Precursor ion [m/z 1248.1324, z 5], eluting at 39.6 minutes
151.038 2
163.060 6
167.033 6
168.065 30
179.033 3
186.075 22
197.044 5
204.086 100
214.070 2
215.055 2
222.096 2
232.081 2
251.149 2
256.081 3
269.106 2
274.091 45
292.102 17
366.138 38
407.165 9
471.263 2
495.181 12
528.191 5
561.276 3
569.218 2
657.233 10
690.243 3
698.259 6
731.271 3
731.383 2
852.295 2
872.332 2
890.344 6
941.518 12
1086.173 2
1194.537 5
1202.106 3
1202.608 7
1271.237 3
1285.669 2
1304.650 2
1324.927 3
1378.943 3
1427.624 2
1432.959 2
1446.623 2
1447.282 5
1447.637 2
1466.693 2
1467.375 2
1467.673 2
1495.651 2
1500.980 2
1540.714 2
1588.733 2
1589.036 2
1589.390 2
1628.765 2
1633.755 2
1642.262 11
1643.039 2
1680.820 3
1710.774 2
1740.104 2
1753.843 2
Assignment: MHYDQSQPPYYNVTAMNVPIAVWNGGK with an N-glycan of about 3156 Da, composition not settled - 0.90
Peak assignments: y5 at 561.28, y7 at 731.38, y9 at 941.52, y9^2 at 471.26, y12 at 1285.67, b2 at 269.11, b7 at 890.34, b26^2 at 1467.67, y26-17^2 at 1466.69, b7-18 at 872.33, HexNAc-2H2O at 168.07, HexNAc-H2O at 186.08, HexNAc at 204.09, HexHexNAc at 366.14, Hex2HexNAc at 528.19, Y5^3 at 1324.93, Y0^2 at 1540.71, Y1^2 at 1642.26

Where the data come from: Digestion: trypsin. Peptides were fragmented with HCD.